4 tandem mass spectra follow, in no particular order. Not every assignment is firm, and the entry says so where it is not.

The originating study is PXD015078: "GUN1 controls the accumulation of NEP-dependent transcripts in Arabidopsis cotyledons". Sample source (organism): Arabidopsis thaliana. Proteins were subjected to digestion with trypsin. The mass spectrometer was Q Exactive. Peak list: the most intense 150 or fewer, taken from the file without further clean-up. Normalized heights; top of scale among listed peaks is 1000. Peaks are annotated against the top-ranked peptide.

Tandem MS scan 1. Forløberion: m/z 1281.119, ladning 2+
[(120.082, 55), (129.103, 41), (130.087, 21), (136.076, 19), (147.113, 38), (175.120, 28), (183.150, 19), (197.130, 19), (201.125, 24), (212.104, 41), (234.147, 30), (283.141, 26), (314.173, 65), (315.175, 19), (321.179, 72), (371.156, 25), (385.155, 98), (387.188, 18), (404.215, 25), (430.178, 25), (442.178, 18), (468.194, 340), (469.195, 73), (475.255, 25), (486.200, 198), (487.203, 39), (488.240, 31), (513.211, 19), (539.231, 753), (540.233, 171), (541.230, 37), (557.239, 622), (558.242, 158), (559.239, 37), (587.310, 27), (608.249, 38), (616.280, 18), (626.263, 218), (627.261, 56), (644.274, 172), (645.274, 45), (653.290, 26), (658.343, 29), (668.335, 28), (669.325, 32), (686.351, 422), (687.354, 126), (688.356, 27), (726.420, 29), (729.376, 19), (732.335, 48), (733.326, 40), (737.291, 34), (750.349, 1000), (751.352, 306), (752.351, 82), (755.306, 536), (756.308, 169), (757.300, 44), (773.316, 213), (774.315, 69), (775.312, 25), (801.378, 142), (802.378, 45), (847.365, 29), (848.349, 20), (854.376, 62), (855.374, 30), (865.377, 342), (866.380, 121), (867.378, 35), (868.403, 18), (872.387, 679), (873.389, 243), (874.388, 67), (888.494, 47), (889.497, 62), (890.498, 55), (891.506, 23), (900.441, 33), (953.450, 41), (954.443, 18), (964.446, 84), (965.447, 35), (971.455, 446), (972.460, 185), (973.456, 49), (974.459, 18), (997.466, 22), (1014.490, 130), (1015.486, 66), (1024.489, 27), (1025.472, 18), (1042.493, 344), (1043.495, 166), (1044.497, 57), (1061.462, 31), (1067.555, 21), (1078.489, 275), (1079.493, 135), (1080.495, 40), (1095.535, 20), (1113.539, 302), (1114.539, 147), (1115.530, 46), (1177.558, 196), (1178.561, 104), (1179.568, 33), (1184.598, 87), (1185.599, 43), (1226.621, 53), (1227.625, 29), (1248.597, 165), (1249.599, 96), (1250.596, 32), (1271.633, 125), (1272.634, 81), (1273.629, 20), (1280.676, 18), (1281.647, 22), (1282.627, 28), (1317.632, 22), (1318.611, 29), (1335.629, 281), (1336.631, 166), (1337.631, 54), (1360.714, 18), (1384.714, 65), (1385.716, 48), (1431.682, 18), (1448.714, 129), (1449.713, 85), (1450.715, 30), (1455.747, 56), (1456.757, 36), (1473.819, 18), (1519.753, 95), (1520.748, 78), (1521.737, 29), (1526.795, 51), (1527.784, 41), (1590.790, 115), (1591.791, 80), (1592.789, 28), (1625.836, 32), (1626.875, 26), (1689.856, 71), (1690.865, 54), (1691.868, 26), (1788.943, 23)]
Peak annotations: y1 = 147.11 | y2 = 234.15 | y3 = 321.18 | y6 = 653.29 | y7 = 750.35 | y8 = 865.38 | y9 = 964.45 | y10 = 1078.49 | y11 = 1177.56 | y12 = 1248.60 | y13 = 1335.63 | y14 = 1448.71 | y15 = 1519.75 | y16 = 1590.79 | y17 = 1689.86 | b3 = 385.16 | b4 = 486.20 | b5 = 557.24 | b6 = 644.27 | b7 = 773.32 | b8 = 872.39 | b9 = 971.46 | b10 = 1042.49 | b11 = 1113.54 | b12 = 1226.62 | y1-H2O = 129.10 | y1-NH3 = 130.09 | y4-CH4SO = 404.22 | y5-CH4SO = 475.26 | y7-CH4SO = 686.35 | y7-H2O = 732.34 | y7-NH3 = 733.33 | y8-CH4SO = 801.38 | y8-H2O = 847.37 | y8-NH3 = 848.35 | y9-CH4SO = 900.44 | y10-CH4SO = 1014.49 | y10-NH3 = 1061.46 | y12-CH4SO = 1184.60 | y13-CH4SO = 1271.63 | y13-NH3 = 1318.61 | y14-CH4SO = 1384.71 | y14-NH3 = 1431.68 | y15-CH4SO = 1455.75 | y16-CH4SO = 1526.80 | b4-H2O = 468.19 | b5-H2O = 539.23 | b6-H2O = 626.26 | b7-H2O = 755.31 | b8-H2O = 854.38 | b9-H2O = 953.45 | b10-H2O = 1024.49 | b10-NH3 = 1025.47 | a6 = 616.28 | internal LS = 201.13 | internal PN = 212.10 | internal PNA = 283.14 | internal ASEV = 387.19 | internal PNAM(ox) = 430.18 | b4-H2O iso1 = 469.20 | b4 iso1 = 487.20 | b5-H2O iso1 = 540.23 | b5 iso1 = 558.24 | b6-H2O iso1 = 627.26 | b6 iso1 = 645.27 | y7-CH4SO iso1 = 687.35 | y7-CH4SO iso2 = 688.36 | y7 iso1 = 751.35 | y7 iso2 = 752.35 | b7-H2O iso1 = 756.31 | b7 iso1 = 774.32 | b7 iso2 = 775.31 | y8-CH4SO iso1 = 802.38 | b8-H2O iso1 = 855.37 | y8 iso1 = 866.38 | y8 iso2 = 867.38 | b8 iso1 = 873.39 | b8 iso2 = 874.39 | y9 iso1 = 965.45 | b9 iso1 = 972.46 | b9 iso2 = 973.46 | b9 iso3 = 974.46 | y10-CH4SO iso1 = 1015.49 | b10 iso1 = 1043.50 | b10 iso2 = 1044.50 | y10 iso1 = 1079.49 | y10 iso2 = 1080.50 | b11 iso1 = 1114.54 | y11 iso1 = 1178.56 | y11 iso2 = 1179.57 | y12-CH4SO iso1 = 1185.60 | b12 iso1 = 1227.63 | y12 iso1 = 1249.60 | y12 iso2 = 1250.60 | y13-CH4SO iso1 = 1272.63 | y13-CH4SO iso2 = 1273.63 | y13 iso1 = 1336.63 | y13 iso2 = 1337.63 | y14-CH4SO iso1 = 1385.72 | y14 iso1 = 1449.71 | y14 iso2 = 1450.72 | y15-CH4SO iso1 = 1456.76 | y15 iso1 = 1520.75 | y16 iso1 = 1591.79 | y16 iso2 = 1592.79 | y17 iso1 = 1690.87 | y17 iso2 = 1691.87
Best candidate: C(pyrocam)LQTASEVVAALSAVNVDPNAM(ox)SSK (likely)

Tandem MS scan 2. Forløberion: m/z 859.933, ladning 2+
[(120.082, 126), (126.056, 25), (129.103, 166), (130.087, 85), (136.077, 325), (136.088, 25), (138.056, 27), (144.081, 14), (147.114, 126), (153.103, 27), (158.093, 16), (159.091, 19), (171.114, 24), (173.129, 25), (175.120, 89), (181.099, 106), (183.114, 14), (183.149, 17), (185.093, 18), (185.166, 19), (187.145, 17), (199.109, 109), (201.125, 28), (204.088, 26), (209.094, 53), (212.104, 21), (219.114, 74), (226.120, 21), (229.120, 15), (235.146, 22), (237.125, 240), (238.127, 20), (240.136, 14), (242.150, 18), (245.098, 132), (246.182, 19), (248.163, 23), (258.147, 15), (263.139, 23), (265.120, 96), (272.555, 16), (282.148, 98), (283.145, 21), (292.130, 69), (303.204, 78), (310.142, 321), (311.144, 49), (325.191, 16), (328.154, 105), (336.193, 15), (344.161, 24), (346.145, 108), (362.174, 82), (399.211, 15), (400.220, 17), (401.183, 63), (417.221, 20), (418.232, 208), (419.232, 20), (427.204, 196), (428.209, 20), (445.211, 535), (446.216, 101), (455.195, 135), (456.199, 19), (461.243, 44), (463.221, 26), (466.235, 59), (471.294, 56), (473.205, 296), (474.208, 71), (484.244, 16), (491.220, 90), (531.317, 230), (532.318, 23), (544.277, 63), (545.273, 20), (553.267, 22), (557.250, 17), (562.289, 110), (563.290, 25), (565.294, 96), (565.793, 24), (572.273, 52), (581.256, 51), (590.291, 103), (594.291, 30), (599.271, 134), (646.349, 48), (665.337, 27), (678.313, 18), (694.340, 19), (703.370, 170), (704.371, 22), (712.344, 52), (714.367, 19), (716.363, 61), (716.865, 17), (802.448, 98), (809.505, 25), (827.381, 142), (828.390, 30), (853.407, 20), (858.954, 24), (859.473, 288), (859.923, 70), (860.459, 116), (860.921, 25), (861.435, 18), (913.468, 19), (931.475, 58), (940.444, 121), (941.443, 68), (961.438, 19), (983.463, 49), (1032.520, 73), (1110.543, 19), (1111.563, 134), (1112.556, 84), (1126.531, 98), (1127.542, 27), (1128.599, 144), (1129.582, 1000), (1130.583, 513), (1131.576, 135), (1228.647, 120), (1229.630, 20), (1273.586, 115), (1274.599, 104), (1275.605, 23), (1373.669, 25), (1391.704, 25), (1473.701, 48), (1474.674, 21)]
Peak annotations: y1 = 147.11 | y2 = 246.18 | y3 = 303.20 | y4 = 418.23 | y5 = 531.32 | y6 = 646.35 | y7 = 703.37 | y8 = 802.45 | y9 = 931.48 | y9^2 = 466.24 | y10 = 1032.52 | y11 = 1129.58 | y11^2 = 565.29 | y12 = 1228.65 | y13 = 1391.70 | b3 = 328.15 | b4 = 491.22 | b5 = 590.29 | b14 = 1473.70 | y1-H2O = 129.10 | y1-NH3 = 130.09 | y4-H2O = 400.22 | y9-H2O = 913.47 | y11-H2O = 1111.56 | y13-H2O = 1373.67 | b2-H2O = 209.09 | b3-H2O = 310.14 | b4-H2O = 473.21 | b5-H2O = 572.27 | a2 = 199.11 | a4 = 463.22 | a5 = 562.29 | internal EV-CO = 201.13 | internal EV = 229.12 | internal YV-CO = 235.15 | internal TY-CO = 237.13 | internal YV = 263.14 | internal TY = 265.12 | internal PTY-H2O = 344.16 | internal PTY = 362.17 | internal PTYV = 461.24 | internal PTEVG = 484.24 | internal PTEVGD = 599.27 | imm(Y) = 136.08 | internal TY-CO iso1 = 238.13 | b3-H2O iso1 = 311.14 | y4 iso1 = 419.23 | b4-H2O iso1 = 474.21 | y5 iso1 = 532.32 | a5 iso1 = 563.29 | y11^2 iso1 = 565.79 | y7 iso1 = 704.37 | y11 iso1 = 1130.58
Best candidate: EPTYVPTEVGDIN(deam)GVK (near certain)
Elemental formula: C76H119N17O28; Bonds covered: 13 of 15

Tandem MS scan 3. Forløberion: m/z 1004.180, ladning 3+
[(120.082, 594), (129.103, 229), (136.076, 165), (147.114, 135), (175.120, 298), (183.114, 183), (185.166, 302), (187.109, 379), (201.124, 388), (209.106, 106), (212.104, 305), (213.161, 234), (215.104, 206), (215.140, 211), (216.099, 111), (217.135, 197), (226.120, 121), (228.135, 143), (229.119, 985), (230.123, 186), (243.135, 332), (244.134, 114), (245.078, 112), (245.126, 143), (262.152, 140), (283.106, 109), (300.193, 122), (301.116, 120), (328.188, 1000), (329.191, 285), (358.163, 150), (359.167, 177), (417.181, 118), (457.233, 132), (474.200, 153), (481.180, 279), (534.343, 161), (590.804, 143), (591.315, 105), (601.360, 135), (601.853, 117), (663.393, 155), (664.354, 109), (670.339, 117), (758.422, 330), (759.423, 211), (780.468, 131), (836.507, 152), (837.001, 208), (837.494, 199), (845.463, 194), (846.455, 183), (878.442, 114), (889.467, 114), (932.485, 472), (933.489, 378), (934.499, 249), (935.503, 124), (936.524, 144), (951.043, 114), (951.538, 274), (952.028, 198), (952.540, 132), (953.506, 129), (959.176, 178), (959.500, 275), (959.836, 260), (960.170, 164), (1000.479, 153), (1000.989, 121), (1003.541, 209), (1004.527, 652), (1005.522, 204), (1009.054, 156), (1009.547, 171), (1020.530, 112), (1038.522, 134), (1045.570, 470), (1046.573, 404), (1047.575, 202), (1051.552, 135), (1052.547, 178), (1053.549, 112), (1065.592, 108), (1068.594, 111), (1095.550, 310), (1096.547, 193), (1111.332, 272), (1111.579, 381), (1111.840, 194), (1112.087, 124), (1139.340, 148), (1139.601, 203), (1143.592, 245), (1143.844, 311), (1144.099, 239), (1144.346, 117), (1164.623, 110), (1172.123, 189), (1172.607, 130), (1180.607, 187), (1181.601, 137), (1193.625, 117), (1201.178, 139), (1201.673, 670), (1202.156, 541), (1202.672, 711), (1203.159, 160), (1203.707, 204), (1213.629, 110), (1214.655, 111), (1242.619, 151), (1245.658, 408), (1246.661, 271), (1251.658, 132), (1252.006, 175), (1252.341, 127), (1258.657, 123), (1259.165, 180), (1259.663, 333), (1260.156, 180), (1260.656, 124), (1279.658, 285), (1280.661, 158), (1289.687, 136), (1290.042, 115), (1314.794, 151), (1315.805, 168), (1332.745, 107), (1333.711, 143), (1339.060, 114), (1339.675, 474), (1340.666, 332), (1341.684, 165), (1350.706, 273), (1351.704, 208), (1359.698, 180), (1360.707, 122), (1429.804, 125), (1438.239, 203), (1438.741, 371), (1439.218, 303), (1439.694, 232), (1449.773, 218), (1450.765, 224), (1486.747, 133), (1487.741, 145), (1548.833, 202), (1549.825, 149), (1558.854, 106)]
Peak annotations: y1 = 147.11 | y8 = 1038.52 | y9 = 1095.55 | y10 = 1242.62 | y11 = 1339.68 | y11^2 = 670.34 | y12 = 1486.75 | b2 = 209.11 | b5 = 534.34 | b6 = 663.39 | b10 = 1052.55 | b11 = 1180.61 | b11^2 = 590.80 | b12 = 1279.66 | y1-H2O = 129.10 | y8-H2O = 1020.53 | imm(F) = 120.08 | b10 iso1 = 1053.55 | y9 iso1 = 1096.55 | b11 iso1 = 1181.60 | b12 iso1 = 1280.66 | y12 iso1 = 1487.74
Best candidate: HALLVESSSQQVSGVFPFGPELFEEFK as its M+2 isotope (very likely)
Elemental formula: C140H206N32O42; Bonds covered: 12 of 26

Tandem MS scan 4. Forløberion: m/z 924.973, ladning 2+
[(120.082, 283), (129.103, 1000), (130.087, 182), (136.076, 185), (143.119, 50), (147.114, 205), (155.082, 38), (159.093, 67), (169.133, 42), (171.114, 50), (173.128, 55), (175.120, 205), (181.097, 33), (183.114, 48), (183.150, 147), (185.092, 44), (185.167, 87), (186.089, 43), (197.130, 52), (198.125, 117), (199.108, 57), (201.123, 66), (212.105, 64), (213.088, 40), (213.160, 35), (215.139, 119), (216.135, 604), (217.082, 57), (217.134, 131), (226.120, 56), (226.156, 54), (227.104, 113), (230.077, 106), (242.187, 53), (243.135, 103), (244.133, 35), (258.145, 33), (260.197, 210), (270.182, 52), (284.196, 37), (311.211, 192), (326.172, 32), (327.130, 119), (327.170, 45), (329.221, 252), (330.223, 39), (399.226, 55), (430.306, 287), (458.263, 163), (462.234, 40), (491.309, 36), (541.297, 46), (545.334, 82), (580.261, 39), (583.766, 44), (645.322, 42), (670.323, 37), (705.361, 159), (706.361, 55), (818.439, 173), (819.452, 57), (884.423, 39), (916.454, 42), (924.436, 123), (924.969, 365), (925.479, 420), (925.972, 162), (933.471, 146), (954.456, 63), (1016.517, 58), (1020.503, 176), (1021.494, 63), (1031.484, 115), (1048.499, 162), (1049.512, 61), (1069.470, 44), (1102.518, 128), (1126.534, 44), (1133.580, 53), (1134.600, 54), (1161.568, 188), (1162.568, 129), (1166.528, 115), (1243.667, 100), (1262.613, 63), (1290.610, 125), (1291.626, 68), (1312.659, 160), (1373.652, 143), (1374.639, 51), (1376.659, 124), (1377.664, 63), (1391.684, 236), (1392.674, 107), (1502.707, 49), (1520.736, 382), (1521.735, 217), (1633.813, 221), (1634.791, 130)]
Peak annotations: y1 = 147.11 | y2 = 260.20 | y4 = 430.31 | y5 = 545.33 | y6 = 705.36 | y7 = 818.44 | y8 = 933.47 | y9 = 1048.50 | y10 = 1161.57 | y11 = 1290.61 | y12 = 1391.68 | y13 = 1520.74 | y14 = 1633.81 | b2 = 216.14 | b3 = 329.22 | b4 = 458.26 | b8 = 916.45 | b9 = 1031.48 | y1-H2O = 129.10 | y1-NH3 = 130.09 | y2-H2O = 242.19 | y12-H2O = 1373.65 | y13-H2O = 1502.71 | b2-H2O = 198.13 | b2-NH3 = 199.11 | b3-H2O = 311.21 | b5-H2O = 541.30 | precursor^2 = 924.97 | internal GI-CO = 143.12 | internal GI = 171.11 | internal IE-CO = 215.14 | internal IE = 243.14 | internal GIL = 284.20 | internal DGIL = 399.23 | b3 iso1 = 330.22 | y6 iso1 = 706.36 | precursor^2 iso1 = 925.48 | y10 iso1 = 1162.57 | y13 iso1 = 1521.74
Best candidate: SKIETELS(fo)DIC(cam)DGILK (very likely)
Elemental formula: C78H133N19O30S; Bonds covered: 13 of 15